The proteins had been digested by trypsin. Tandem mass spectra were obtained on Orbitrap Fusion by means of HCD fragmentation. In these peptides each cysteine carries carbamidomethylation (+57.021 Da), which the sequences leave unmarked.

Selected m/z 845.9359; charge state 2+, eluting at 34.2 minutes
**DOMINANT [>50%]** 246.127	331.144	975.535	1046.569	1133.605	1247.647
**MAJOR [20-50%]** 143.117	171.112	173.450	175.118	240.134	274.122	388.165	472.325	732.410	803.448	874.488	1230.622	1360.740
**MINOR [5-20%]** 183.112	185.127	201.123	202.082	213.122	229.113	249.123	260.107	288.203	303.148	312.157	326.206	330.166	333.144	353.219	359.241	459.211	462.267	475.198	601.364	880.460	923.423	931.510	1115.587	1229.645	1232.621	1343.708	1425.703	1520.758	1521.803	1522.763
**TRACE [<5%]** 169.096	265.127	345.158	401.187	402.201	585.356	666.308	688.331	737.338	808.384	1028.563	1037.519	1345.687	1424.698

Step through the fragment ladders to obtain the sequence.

The precursor at m/z 845.9359, charge 2+, has a neutral mass of 1689.857 Da.

Stepping through the y ions from the C-terminus, beginning from water plus a proton (19.018):
y1 175.118: +156.100 = R
y2 288.203: +113.085 = L/I
y3 359.241: +71.038 = A
y4 472.325: +113.084 = L/I
y5 601.364: +129.039 = E
y6 732.410: +131.046 = M
y7 803.448: +71.038 = A
y8 874.488: +71.040 = A
y9 975.535: +101.047 = T
y10 1046.569: +71.034 = A
y11 1133.605: +87.036 = S
y12 1247.647: +114.042 = N
y13 1360.740: +113.093 = L/I
y14 1520.758: +160.018 = C(+57.02)
Mass difference, last y ion to MH+: 170.11 = a gap that fits A + V, or G + L/I (order open)

Starting from a proton (1.007), the b series reads from the N-terminus:
b2 171.112: +170.105 = a gap that fits A + V, or G + L/I (order open)
b3 331.144: +160.032 = C(+57.02)

Putting the steps together: [170.105 Da]CLNSATAAMELALR. This is not a full sequence. Any L could be I.

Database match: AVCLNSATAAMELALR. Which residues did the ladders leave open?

AV weighs 170.106, for the gap of 170.105.
Whole peptide: calculated 1689.854 Da, measured 1689.857.

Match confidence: 99%
Annotated peaks: 143.12 [a2] | 171.11 [b2] | 175.12 [y1] | 185.13 [internal-LA] | 202.08 [internal-NS] | 246.13 [internal-CL-CO] | 260.11 [internal-VC] | 274.12 [internal-CL] | 288.20 [y2] | 303.15 [a3] | 331.14 [b3] | 359.24 [y3] | 388.17 [internal-CLN] | 472.33 [y4] | 475.20 [internal-CLNS] | 601.36 [y5] | 732.41 [y6] | 803.45 [y7] | 874.49 [y8] | 975.54 [y9] | 1028.56 [y10-H2O] | 1046.57 [y10] | 1115.59 [y11-H2O] | 1133.61 [y11] | 1229.65 [y12-H2O] | 1230.62 [y12-NH3] | 1247.65 [y12] | 1343.71 [y13-NH3] | 1360.74 [y13] | 1520.76 [y14]